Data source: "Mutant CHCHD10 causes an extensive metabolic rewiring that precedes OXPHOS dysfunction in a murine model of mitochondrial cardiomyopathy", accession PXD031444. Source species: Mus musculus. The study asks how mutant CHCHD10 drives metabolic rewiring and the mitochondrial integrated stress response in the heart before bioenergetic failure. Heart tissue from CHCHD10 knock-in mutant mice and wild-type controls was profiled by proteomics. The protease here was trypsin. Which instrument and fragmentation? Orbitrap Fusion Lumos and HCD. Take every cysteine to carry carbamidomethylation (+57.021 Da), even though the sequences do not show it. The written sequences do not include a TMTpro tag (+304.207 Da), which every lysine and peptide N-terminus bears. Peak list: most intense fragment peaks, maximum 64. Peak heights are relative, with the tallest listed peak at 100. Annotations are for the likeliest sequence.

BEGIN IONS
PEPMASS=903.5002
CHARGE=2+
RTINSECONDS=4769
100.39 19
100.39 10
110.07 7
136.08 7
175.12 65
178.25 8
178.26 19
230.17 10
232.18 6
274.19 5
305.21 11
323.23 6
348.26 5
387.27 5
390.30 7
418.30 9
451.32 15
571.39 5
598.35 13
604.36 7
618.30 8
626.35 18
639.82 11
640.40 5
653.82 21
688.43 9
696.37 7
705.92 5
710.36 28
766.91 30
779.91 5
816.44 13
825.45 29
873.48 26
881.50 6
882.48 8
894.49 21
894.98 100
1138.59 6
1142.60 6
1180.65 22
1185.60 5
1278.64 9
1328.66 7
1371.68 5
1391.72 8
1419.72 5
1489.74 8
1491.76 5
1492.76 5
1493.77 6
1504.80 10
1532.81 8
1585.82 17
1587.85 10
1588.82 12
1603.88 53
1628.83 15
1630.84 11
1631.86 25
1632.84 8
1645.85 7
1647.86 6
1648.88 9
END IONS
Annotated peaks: {"175.12": "y1 +R", "274.19": "y2 +V", "387.27": "y3 +L", "571.39": "y5 +AI", "1180.65": "y10", "418.30": "b1 +L", "626.35": "b3 +GE[Cation:Na]", "1419.72": "b10", "1532.81": "b11 +L", "1371.68": "y12-NH3", "390.30": "a1", "598.35": "a3", "1391.72": "a10", "1504.80": "a11", "894.49": "p-H2O^2", "894.98": "p-NH3^2", "136.08": "immonium Y", "305.21": "intact tag"}
Sequence: LGEYGFQNAILVR and a sodium ion in place of a proton (+21.982 Da), position not fixed by the fragments
Est. probability: 75%
Could also be: LGEYGFQNALIVR with a sodium ion in place of a proton (+21.982 Da) (unlocalised) (confidence 15%)
I/L variants: identical fragment masses.
Measured neutral mass: 1804.986 Da